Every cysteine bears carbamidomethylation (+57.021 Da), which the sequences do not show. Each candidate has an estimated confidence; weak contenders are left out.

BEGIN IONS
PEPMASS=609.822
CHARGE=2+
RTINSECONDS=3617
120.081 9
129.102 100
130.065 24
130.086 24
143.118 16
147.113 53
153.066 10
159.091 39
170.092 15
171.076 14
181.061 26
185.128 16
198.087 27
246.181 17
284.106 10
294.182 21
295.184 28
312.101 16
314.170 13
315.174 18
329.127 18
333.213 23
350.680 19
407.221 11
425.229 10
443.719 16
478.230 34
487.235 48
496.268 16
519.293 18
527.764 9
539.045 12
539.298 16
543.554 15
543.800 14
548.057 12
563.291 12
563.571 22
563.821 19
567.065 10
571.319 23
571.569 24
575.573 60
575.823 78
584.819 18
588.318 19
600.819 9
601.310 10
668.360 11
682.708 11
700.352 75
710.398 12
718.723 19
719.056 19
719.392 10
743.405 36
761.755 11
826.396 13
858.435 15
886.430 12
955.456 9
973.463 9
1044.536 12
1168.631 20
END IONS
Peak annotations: 147.113 -> y1, 246.181 -> y2, 333.213 -> y3, 519.293 -> y4, 563.291 -> b4, 700.352 -> b5, 350.680 -> b5++, 886.430 -> b6, 443.719 -> b6++, 973.463 -> b7, 487.235 -> b7++, 130.086 -> y1-NH3, 1044.536 -> y8-H2O, 295.184 -> b2-H2O, 955.456 -> b7-H2O, 478.230 -> b7-H2O++, 527.764 -> b8-H2O++, 129.102 -> a1, 858.435 -> a6, 600.819 -> prec-H2O++, 601.310 -> prec-NH3++, 159.091 -> immonium W
Interpretation: [Carbamyl]-LRSYHWSVK [85%]
Modifications: carbamylation on the N-terminus
Molecular formula: C56H83N17O14
Intensity explained: 43%
Source protein: Ribosomal protein L37 (LOC113502613, A0A7E5WH61)
Location: 44-52
Organism: Trichoplusia ni
Measured neutral mass: 1217.629 Da

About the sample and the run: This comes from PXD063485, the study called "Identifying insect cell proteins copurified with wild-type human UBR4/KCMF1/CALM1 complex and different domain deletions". Species of origin: Trichoplusia ni. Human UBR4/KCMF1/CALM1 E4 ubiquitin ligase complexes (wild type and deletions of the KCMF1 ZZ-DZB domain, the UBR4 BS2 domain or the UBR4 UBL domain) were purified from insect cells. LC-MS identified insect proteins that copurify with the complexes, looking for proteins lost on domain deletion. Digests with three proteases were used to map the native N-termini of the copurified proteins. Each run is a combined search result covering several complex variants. Recorded for this sample: strain: High Five cells; material: purified recombinant human UBR4/KCMF1/CALM1 complex with copurified insect proteins; extract: HisTrap affinity and size-exclusion purification. The digestion used trypsin. How were the spectra acquired? On Orbitrap Exploris 480, using HCD.